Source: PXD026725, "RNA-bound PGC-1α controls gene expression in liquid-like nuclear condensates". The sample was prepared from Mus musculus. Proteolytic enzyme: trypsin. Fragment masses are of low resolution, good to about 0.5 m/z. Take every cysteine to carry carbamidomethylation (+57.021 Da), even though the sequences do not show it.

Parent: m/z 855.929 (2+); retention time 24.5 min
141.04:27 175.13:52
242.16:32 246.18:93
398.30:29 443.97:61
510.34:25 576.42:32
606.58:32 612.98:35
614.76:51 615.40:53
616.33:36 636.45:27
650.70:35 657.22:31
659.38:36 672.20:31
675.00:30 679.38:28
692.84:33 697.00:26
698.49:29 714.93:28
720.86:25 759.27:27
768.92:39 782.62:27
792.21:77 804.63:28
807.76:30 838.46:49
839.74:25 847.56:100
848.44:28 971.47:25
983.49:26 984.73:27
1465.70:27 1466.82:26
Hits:
- [Gln->pyro-Glu]-QQQDQVDRNIKEAR (prob. 90%)
Elemental formula: C69H115N25O26 | Monoisotopic mass: 1709.8445 Da | Share of listed intensity explained: 27% | Bonds covered: 5 of 13 | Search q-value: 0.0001 | Protein match: Non-POU domain-containing octamer-binding protein (Nono, Q99K48) | Location: 282-295 | Measured neutral mass: 1709.843 Da | Order taken from the database: Q1-Q3, Q5-D7, R8-E12
Assigned peaks: 175.13 is y1; 246.18 is y2; 443.97 is y7^2; 614.76 is y10^2; 672.20 is y11^2; 768.92 is b13^2; 983.49 is y8-18; 1465.70 is b12; 1466.82 is b12 isotope